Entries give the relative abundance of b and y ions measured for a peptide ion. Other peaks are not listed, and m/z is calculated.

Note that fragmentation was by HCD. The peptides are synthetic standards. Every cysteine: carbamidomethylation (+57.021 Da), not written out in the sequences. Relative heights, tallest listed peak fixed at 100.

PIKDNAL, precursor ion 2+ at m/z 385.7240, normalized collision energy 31
132.102  100 = y1, 203.139  28 = y2, 211.144  35 = b2,
227.637  6 = b4^2+, 284.658  6 = b5^2+, 317.182  4 = y3,
320.177  18 = b6^2+, 339.239  9 = b3, 454.266  38 = b4,
560.304  78 = y5, 568.309  23 = b5, 639.346  34 = b6,
673.388  46 = y6

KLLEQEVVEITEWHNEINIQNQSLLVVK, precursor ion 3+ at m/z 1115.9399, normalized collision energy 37
147.113  100 = y1, 173.128  22 = y3^2+, 242.186  27 = b2,
246.181  95 = y2, 345.250  62 = y3, 355.270  57 = b3,
458.334  59 = y4, 484.313  43 = b4, 571.418  38 = y5,
612.372  22 = b5, 658.450  22 = y6, 741.414  49 = b6,
840.483  68 = b7, 900.551  22 = y8, 939.551  65 = b8,
989.499  86 = b16^2+, 1028.610  30 = y9, 1032.547  22 = y17^2+,
1046.042  32 = b17^2+, 1068.594  65 = b9, 1103.063  76 = b18^2+,
1159.605  41 = b19^2+, 1181.678  24 = b10, 1255.737  38 = y11,
1411.768  27 = b12, 1611.906  22 = y14

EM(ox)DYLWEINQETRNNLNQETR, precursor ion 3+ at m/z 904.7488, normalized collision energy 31
175.119  11 = y1, 276.167  18 = y2, 277.085  7 = b2,
392.112  8 = b3, 405.209  2 = y3, 533.268  2 = y4,
555.176  5 = b4, 572.794  1 = y9^2+, 623.318  8 = y10^2+,
647.311  4 = y5, 668.260  1 = b5, 687.840  5 = y11^2+,
751.869  5 = y12^2+, 760.395  3 = y6, 808.890  24 = y13^2+,
865.432  37 = y14^2+, 874.438  3 = y7, 929.954  57 = y15^2+,
988.481  4 = y8, 1022.993  100 = y16^2+, 1079.535  43 = y17^2+,
1161.067  17 = y18^2+, 1218.581  22 = y19^2+

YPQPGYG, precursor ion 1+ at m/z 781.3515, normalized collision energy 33
239.103  8 = y2, 261.123  11 = b2, 296.124  6 = y3,
389.182  46 = b3, 393.177  100 = y4, 486.235  3 = b4,
521.235  8 = y5, 543.256  7 = b5, 618.288  11 = y6,
706.320  13 = b6

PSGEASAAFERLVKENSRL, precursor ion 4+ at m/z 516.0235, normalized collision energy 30
132.102  27 = y1, 185.092  33 = b2, 242.114  9 = b3,
371.156  18 = b4, 372.228  3 = y9^3+, 373.711  12 = y6^2+,
375.235  6 = y3, 423.246  3 = y7^2+, 442.193  9 = b5,
464.265  12 = y11^3+, 489.278  24 = y4, 511.623  15 = y13^3+,
524.939  6 = b15^3+, 529.225  15 = b6, 540.634  12 = y14^3+,
552.259  9 = b11^2+, 557.838  15 = y9^2+, 564.313  30 = y15^3+,
600.262  12 = b7, 607.327  21 = y16^3+, 608.801  9 = b12^2+,
618.321  39 = y5, 622.359  21 = y10^2+, 626.334  55 = y17^3+,
643.997  3 = b18^3+, 655.345  79 = y18^3+, 658.336  9 = b13^2+,
671.299  6 = b8, 695.894  85 = y11^2+, 731.412  97 = y12^2+,
746.416  24 = y6, 766.931  67 = y13^2+, 810.447  100 = y14^2+,
845.484  3 = y7, 845.965  73 = y15^2+, 910.487  9 = y16^2+,
938.997  6 = y17^2+

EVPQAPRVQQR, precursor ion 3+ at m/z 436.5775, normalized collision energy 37
175.119  35 = y1, 229.118  3 = b2, 303.178  4 = y2,
326.171  2 = b3, 343.706  2 = y5^2+, 392.233  19 = y6^2+,
427.751  52 = y7^2+, 431.236  5 = y3, 491.781  72 = y8^2+,
530.305  7 = y4, 540.307  100 = y9^2+, 877.489  3 = b8

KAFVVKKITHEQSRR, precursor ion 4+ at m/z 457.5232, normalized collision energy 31
175.119  21 = y1, 200.139  3 = b2, 273.659  10 = y4^2+,
338.180  5 = y5^2+, 347.208  3 = b3, 385.551  16 = y9^3+,
406.710  11 = y6^2+, 428.249  13 = y10^3+, 446.276  8 = b4,
457.234  91 = y7^2+, 461.272  21 = y11^3+, 494.295  22 = y12^3+,
513.776  84 = y8^2+, 543.318  60 = y13^3+, 545.345  9 = b5,
546.311  5 = y4, 566.997  100 = y14^3+, 577.823  80 = y9^2+,
641.871  49 = y10^2+, 673.440  8 = b6, 691.405  39 = y11^2+,
740.939  21 = y12^2+

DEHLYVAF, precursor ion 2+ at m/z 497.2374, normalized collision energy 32
166.086  100 = y1, 237.123  25 = y2, 382.136  54 = b3,
495.220  61 = b4, 658.283  63 = b5, 757.352  33 = b6,
828.389  9 = b7

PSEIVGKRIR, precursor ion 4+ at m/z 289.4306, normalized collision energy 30
175.119  22 = y1, 185.092  14 = b2, 222.656  2 = y3^2+,
286.703  4 = y4^2+, 288.203  9 = y2, 314.135  31 = b3,
315.214  100 = y5^2+, 364.748  42 = y6^2+, 421.290  14 = y7^2+,
427.219  6 = b4, 485.811  3 = y8^2+, 629.421  3 = y5

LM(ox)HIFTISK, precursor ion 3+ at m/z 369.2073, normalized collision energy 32
147.113  30 = y1, 199.596  3 = b3^2+, 234.145  100 = y2,
261.127  5 = b2, 347.229  21 = y3, 398.186  60 = b3,
423.248  9 = y7^2+, 448.277  25 = y4, 496.765  3 = y8^2+,
511.270  10 = b4, 595.345  15 = y5, 658.338  2 = b5,
708.429  9 = y6, 759.386  2 = b6

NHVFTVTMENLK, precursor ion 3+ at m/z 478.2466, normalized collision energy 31
147.113  16 = y1, 252.109  47 = b2, 260.197  10 = y2,
317.665  2 = y5^2+, 351.178  59 = b3, 368.189  8 = y6^2+,
374.240  19 = y3, 400.208  4 = b7^2+, 468.247  4 = y8^2+,
498.246  26 = b4, 503.282  51 = y4, 599.294  44 = b5,
634.323  57 = y5, 698.362  10 = b6, 735.371  100 = y6,
799.410  2 = b7, 834.439  5 = y7

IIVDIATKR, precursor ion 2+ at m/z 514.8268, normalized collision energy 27
175.119  14 = y1, 227.175  43 = b2, 303.214  2 = y2,
326.244  3 = b3, 352.208  2 = y6^2+, 401.743  36 = y7^2+,
404.262  4 = y3, 441.271  8 = b4, 458.285  19 = y8^2+,
475.299  15 = y4, 554.355  2 = b5, 588.383  14 = y5,
703.410  36 = y6, 802.478  100 = y7, 915.562  6 = y8

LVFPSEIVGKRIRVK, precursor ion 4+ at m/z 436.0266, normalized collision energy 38
147.113  6 = y1, 213.160  24 = b2, 246.181  2 = y2,
360.228  4 = b3, 400.285  2 = y6^2+, 402.282  1 = y3,
428.796  16 = y7^2+, 461.293  20 = y12^3+, 478.330  31 = y8^2+,
515.366  3 = y4, 534.872  31 = y9^2+, 599.393  26 = y10^2+,
642.909  100 = y11^2+, 691.436  45 = y12^2+, 764.970  2 = y13^2+,
856.584  1 = y7